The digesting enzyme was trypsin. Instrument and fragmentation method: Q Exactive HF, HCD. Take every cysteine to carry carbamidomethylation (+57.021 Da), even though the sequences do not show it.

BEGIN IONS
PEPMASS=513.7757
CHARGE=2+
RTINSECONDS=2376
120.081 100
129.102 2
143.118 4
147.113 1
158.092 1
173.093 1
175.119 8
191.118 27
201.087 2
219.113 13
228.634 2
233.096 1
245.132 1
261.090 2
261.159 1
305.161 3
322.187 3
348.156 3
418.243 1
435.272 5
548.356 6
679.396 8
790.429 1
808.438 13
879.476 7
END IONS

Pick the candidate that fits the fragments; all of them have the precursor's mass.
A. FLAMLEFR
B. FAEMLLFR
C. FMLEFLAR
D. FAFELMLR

Final answer: B, FAEMLLFR. Tally of matched b and y ions: 4 for A, 9 for B, 2 for C and 4 for D.

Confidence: firm, 99%
Fragment ions:
120.081 imm F
158.092 y1-NH3+
173.093 internal AE-CO
175.119 y1+
191.118 a2+
201.087 internal AE
219.113 b2+
233.096 internal EM-CO
245.132 internal ML
261.090 internal EM
261.159 internal LF
305.161 y2-NH3+
322.187 y2+
348.156 b3+
418.243 y3-NH3+
435.272 y3+
548.356 y4+
679.396 y5+
790.429 y6-H2O+
808.438 y6+
879.476 y7+